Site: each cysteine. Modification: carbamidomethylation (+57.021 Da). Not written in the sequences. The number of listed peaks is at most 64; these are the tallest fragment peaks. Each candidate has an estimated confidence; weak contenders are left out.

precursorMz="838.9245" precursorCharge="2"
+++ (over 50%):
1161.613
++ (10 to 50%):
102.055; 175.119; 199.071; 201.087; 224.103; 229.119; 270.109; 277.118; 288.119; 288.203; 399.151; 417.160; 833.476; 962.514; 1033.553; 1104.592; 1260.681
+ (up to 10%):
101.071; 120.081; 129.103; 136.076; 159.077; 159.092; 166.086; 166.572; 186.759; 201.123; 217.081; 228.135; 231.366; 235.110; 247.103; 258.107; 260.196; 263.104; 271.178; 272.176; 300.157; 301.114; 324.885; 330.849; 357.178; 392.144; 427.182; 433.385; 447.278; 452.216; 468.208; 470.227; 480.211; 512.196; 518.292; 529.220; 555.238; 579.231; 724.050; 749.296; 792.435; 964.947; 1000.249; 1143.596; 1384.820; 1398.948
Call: Q(+0.98)SAEVGAAETTLTELR - 99%
Modifications: deamidation on Q1; Explained intensity: 69%; Backbone bonds with an ion: 11 of 15; Species: Homo sapiens; Measured neutral mass: 1675.834 Da; Order not fixed by the main ion series: Q1-S2, T10-L12, T13-E14
Labelled peaks: 175.119 = y1+; 288.203 = y2+; 518.292 = y4+; 833.476 = y7+; 962.514 = y8+; 1033.553 = y9+; 1104.592 = y10+; 1161.613 = y11+; 1260.681 = y12+; 217.081 = b2+; 288.119 = b3+; 417.160 = b4+; 271.178 = y2-NH3+; 1143.596 = y11-H2O+; 199.071 = b2-H2O+; 270.109 = b3-H2O+; 399.151 = b4-H2O+; 555.238 = b6-H2O+; 102.055 = a1+; 159.077 = int(SA); 201.087 = int(AE); 201.123 = int(EV-CO); 228.135 = int(VGA); 229.119 = int(EV); 300.157 = int(AEV); 357.178 = int(AEVG)

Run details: The sample material stems from Homo sapiens. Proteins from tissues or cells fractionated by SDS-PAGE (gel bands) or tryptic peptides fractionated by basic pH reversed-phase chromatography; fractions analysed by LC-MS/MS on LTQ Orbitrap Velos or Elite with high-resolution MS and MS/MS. Conditions of this sample: clinical group: histologically normal; time: adult; material: kidney; extract: basic reversed-phase peptide fractionation; method: basic reversed-phase fractionation, LTQ Orbitrap Velos; fraction: 12. The technique used to fragment the peptides was HCD.